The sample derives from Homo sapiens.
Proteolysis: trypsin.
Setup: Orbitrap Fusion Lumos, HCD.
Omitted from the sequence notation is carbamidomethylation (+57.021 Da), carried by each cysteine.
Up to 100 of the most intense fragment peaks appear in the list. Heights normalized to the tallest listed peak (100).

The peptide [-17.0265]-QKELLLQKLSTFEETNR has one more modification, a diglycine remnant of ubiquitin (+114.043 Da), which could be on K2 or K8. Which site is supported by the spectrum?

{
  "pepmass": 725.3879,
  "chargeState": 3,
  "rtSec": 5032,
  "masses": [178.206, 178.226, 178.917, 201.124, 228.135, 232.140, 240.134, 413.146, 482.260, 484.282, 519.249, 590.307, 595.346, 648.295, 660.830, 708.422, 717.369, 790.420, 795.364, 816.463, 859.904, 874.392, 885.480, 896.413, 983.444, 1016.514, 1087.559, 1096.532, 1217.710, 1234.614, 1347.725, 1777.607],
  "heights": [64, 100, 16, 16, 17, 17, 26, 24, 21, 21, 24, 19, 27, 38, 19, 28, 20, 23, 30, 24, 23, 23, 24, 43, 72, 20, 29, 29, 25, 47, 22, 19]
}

The answer is K8, corresponding to [-17.0265]-QKELLLQK[+114.0429]LSTFEETNR. The observation of b2 at 240.134, b5 at 595.346 and b6 at 708.422 is consistent with K8 and inconsistent with K2.

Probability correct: 0.99
Marked peaks: 519.249 [y4]; 648.295 [y5]; 795.364 [y6]; 896.413 [y7]; 983.444 [y8]; 1096.532 [y9]; 240.134 [b2]; 482.260 [b4]; 595.346 [b5]; 708.422 [b6]; 660.830 [y10-H2O++]; 201.124 [int(LS)]